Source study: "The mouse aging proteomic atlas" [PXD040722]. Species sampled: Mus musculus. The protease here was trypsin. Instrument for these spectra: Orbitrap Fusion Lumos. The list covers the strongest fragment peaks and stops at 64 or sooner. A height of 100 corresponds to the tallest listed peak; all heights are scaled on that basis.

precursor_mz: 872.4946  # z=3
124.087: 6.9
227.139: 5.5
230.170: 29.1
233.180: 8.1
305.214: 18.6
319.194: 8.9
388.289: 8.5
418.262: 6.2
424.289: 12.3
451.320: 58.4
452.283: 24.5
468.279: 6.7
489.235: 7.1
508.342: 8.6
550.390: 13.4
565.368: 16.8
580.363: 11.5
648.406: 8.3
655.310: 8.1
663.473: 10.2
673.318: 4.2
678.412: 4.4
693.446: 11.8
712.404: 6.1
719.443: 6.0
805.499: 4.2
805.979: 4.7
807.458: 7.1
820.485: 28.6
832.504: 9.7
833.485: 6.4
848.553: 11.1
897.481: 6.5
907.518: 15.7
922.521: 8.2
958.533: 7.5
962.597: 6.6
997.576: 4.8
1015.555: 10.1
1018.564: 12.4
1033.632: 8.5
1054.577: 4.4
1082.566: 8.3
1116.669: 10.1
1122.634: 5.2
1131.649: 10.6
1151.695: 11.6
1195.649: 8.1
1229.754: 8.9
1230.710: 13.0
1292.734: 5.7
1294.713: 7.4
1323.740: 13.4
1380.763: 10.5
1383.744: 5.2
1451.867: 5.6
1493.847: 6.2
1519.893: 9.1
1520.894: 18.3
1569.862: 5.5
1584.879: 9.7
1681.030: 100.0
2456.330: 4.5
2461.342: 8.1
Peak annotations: 451.32 y_1 +K(tmtpro); 580.36 y_2 +E; 693.45 y_3 +I; 922.52 y_5 +ND; 1122.63 y_7 +SL; 1292.73 y_9 +GI; 1151.70 b_5; 1323.74 b_7 +GD; 1380.76 b_8 +G; 1493.85 b_9 +I; 1018.56 b_14++; 305.21 cleaved tag
Candidate sequences:
#1 (tmtpro)-GK(tmtpro)LEDGDGISLNDIEK(tmtpro) (confidence 99%)
Modified residues: a TMTpro tag on the N-terminus, a TMTpro tag on K2 and a TMTpro tag on K16
Chemical formula: C95[13C]21H194N22[15N]6O38
Calculated monoisotopic mass: 2614.4635 Da
Mass error: -0.6 ppm